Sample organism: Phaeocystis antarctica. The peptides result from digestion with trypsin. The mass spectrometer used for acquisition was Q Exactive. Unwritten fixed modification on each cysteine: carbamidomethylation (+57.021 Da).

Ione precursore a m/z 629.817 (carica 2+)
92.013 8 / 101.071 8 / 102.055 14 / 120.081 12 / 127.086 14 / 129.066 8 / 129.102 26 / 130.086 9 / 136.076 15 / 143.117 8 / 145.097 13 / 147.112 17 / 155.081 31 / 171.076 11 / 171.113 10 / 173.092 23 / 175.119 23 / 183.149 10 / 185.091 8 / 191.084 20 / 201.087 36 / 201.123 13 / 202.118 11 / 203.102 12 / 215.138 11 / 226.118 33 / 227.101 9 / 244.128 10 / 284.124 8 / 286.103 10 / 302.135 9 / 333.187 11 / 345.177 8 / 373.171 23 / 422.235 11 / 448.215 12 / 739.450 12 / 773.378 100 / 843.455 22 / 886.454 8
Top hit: ATAEIPLDDASR
Match confidence: firm, 99%
Chemical formula: C52H87N15O21
Theoretical neutral mass: 1257.6201 Da
Intensity explained: 55%
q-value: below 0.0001
Taxon: Phaeocystis antarctica
Order taken from the database: A1-T2, P6-D8, A10-S11
Identified fragments: y(1) at 175.119, y(3) at 333.187, y(4) at 448.215, y(7) at 773.378, y(8) at 886.454, b(2) at 173.092, b(3) at 244.128, b(4) at 373.171, b(2)-H2O at 155.081, b(3)-H2O at 226.118, a(2) at 145.097, a(4) at 345.177, AE internal at 201.087, TAE-H2O internal at 284.124, TAE internal at 302.135, Imm-E at 102.055